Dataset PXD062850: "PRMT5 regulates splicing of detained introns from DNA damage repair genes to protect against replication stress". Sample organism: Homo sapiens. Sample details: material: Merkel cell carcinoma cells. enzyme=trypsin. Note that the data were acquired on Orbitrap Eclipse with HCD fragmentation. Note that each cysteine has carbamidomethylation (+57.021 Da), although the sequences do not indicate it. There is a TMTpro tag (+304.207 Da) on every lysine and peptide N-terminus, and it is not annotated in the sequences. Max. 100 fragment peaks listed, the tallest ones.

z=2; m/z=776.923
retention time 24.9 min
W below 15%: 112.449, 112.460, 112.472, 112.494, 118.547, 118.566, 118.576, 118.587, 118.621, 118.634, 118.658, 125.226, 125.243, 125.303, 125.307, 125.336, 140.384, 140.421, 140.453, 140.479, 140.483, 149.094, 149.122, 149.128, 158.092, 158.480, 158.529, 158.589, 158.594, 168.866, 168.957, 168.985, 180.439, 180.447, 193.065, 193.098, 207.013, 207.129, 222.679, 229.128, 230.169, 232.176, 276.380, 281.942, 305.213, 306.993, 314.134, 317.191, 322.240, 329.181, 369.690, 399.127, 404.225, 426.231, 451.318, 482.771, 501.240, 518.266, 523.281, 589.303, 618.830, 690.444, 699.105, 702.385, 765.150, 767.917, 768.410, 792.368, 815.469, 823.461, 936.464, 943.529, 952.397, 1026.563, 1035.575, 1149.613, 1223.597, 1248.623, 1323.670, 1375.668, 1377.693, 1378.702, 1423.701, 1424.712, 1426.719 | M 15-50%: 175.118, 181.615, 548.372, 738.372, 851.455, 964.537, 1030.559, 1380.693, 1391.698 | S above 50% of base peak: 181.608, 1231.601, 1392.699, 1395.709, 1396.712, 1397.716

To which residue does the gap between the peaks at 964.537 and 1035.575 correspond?
The difference is 71.038, which corresponds to alanine (A), residue mass 71.037.

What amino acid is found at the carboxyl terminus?
Arginine (R).

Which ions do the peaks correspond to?
y1 = 175.118, y3 = 317.191, y4 = 404.225, y5 = 518.266, y6 = 589.303, y7 = 702.385, y8 = 815.469, y9 = 943.529, y10 = 1030.559, b1 = 523.281, b3 = 738.372, b4 = 851.455, b5 = 964.537, b6 = 1035.575, b7 = 1149.613, y1-NH3 = 158.092, y2-NH3 = 229.128, y5-NH3 = 501.240, a4 = 823.461, precursor-H2O^2+ = 767.917, precursor-NH3^2+ = 768.410, whole tag = 305.213

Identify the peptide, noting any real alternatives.
#1 W(diox)SQLLANSAAR (prob. 0.90)

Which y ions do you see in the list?
y1, y3, y4, y5, y6, y7, y8, y9 and y10.